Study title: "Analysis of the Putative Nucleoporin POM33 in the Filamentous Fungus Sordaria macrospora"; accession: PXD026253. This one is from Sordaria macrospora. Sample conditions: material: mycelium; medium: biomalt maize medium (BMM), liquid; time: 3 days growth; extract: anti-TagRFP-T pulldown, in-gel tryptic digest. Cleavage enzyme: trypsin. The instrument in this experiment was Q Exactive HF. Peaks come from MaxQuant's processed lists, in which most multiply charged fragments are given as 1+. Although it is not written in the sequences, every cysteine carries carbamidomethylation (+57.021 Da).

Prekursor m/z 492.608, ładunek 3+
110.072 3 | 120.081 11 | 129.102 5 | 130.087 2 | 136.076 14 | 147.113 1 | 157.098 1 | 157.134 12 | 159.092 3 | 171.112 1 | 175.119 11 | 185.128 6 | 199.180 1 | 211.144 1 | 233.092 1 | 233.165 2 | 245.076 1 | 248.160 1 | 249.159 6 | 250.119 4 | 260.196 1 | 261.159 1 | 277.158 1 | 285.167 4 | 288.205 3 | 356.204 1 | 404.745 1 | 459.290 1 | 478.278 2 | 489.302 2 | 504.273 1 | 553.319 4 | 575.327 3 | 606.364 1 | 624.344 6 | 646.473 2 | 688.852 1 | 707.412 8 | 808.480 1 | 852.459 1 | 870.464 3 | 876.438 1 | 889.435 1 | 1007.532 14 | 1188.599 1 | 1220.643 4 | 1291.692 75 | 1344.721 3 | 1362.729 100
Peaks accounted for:
ion	m/z
y1+ +R	175.12
y2+ +L	288.21
y4+ +TW	575.33
y8+	1007.53
y8++	504.27
y10+ +GR	1220.64
y11+ +A	1291.69
y12+ +A	1362.73
b2+ +IA	185.13
b11+	1188.60
y12-H2O+	1344.72
a2+	157.13
internal AGR	285.17
internal AAGR	356.20
imm(F)	120.08
imm(W)	159.09
Putative IDs:
- IAAGRPTSFTWLR - fairly high, 95%
Matched intensity: 75%
Cleavages seen: 7 of 12
Organism: Sordaria macrospora